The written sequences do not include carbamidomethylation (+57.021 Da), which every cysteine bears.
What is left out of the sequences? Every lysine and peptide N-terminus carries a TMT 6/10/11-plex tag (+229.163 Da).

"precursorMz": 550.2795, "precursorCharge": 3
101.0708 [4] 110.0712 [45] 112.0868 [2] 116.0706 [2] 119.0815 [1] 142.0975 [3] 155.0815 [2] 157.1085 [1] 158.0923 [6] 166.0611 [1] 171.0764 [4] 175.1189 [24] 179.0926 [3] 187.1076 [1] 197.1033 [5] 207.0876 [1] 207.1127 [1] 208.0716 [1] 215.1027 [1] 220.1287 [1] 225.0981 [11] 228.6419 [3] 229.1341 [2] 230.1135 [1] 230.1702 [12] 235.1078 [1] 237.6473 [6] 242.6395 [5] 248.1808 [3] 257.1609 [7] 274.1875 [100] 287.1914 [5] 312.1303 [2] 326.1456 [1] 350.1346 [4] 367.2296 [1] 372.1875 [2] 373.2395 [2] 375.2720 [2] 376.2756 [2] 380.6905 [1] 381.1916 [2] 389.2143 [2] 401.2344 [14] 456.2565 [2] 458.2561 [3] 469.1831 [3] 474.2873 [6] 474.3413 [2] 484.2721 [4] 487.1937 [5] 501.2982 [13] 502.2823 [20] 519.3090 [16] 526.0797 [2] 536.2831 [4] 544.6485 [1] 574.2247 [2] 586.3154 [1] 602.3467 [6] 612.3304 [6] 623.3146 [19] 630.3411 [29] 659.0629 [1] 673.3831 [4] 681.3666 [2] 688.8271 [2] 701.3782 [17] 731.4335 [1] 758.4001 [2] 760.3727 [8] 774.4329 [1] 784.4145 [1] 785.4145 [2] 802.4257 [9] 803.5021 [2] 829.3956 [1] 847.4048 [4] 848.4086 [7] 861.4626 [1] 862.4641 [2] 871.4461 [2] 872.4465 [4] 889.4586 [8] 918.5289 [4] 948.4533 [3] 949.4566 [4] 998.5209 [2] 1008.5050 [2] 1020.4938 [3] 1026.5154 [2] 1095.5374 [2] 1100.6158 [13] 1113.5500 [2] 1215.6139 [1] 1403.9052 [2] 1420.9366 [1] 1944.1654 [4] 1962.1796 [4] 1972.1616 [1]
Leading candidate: GNTQATSHSFDVR
Match confidence: high, 99%
Calculated mass: 1647.8168 Da; Backbone bonds with an ion: 12 of 12; Protein's organism: Homo sapiens; Observed mass: 1647.817 Da; Order not shown by the fragments: none
Peak assignments:
immonium Q 101.0708
immonium H 110.0712
immonium R-NH3 112.0868
y1-H2O 157.1085
y1-NH3 158.0923
y1 175.1189
int. DV-CO 187.1076
int. SH-CO 197.1033
int. SH-H2O 207.0876
int. SF-CO 207.1127
int. DV 215.1027
int. SH 225.0981
int. TQ 230.1135
whole tag 230.1702
int. SF 235.1078
y2-NH3 257.1609
y2 274.1875
b1 287.1914
int. SHS 312.1303
int. TSH 326.1456
int. SFD 350.1346
y3-NH3 372.1875
a2 373.2395
y6++ 380.6905
y3 389.2143
b2 401.2344
a3 474.2873
b3-H2O 484.2721
int. HSFD 487.1937
b3 502.2823
y4 536.2831
a4 602.3467
b4-H2O 612.3304
y5 623.3146
b4 630.3411
a5 673.3831
b5 701.3782
y6 760.3727
a6 774.4329
b6-H2O 784.4145
b6 802.4257
y7-H2O 829.3956
y7 847.4048
a7 861.4626
b7-H2O 871.4461
b7 889.4586
y8 948.4533
a8 998.5209
b8-H2O 1008.5050
b8 1026.5154
b9-H2O 1095.5374
b9 1113.5500

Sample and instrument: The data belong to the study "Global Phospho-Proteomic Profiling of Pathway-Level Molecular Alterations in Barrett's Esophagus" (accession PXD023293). The sample was obtained from Homo sapiens. Recorded for this sample: material: esophageal biopsy; multiplexed: Barrett's esophagus, paired adjacent normal and non-Barrett's control biopsies. Protease: trypsin. The spectra were recorded on Q Exactive HF-X. The software merged each recognised isotope cluster into one peak at charge 1.